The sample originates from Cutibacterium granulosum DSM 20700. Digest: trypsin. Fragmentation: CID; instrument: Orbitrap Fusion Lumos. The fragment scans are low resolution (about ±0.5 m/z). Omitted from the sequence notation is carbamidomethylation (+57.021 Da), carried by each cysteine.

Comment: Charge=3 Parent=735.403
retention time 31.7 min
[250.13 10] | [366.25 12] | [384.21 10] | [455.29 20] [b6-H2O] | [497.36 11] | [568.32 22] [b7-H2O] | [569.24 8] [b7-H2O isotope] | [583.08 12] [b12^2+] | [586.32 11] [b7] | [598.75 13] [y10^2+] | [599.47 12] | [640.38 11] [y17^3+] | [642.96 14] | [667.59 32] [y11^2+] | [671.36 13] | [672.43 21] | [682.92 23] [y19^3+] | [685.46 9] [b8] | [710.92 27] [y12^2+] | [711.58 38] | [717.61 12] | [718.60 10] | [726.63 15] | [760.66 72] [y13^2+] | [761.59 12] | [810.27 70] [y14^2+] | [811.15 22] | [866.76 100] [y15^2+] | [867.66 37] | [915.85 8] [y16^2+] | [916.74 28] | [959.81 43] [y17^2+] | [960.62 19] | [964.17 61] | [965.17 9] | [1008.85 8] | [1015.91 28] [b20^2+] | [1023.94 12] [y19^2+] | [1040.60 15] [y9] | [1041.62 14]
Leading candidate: ASGASVLVVSHRPQVLNQADR
Posterior probability: 0.99
Close rivals: n/a
Modifications: none
Molecular formula: C93H158N32O30
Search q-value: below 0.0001
Residues the ladder does not order: A1-S2, G3-A4, P13-D20